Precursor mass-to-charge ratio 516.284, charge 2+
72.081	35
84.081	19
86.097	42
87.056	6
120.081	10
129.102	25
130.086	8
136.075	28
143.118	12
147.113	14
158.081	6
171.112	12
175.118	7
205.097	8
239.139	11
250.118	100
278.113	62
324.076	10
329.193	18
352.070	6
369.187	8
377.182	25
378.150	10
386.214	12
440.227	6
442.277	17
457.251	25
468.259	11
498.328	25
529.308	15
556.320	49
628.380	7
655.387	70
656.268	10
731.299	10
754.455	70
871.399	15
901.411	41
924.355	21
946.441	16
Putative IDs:
1. (+57.02)-GYVVVAPNR (confidence 70%)
Neutral mass: 1030.553 Da
Fragment ions: y1 at 175.118, y3 at 386.214, y4 at 457.251, y5 at 556.320, y6 at 655.387, y7 at 754.455, b2 at 278.113, b3 at 377.182, y3-NH3 at 369.187, y4-NH3 at 440.227, a1 at 87.056, a2 at 250.118, internal VA-CO at 143.118, internal VA at 171.112, imm V at 72.081, imm Y at 136.075

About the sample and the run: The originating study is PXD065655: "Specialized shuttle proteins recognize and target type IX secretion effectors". Material from Flavobacterium johnsoniae was analysed. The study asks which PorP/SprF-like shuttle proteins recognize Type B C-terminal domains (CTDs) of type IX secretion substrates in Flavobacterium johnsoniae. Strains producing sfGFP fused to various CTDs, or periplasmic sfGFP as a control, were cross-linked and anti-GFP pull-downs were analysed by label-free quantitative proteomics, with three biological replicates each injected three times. Conditions of this sample: strain: CJ1827 (streptomycin-resistant derivative of ATCC 17061); material: cell lysate; medium: Casitone Yeast Extract (CYE); extract: anti-GFP co-immunoprecipitation after DSSO cross-linking. The sample was digested using trypsin. Measured on Q Exactive Plus. The software merged each recognised isotope cluster into one peak at charge 1.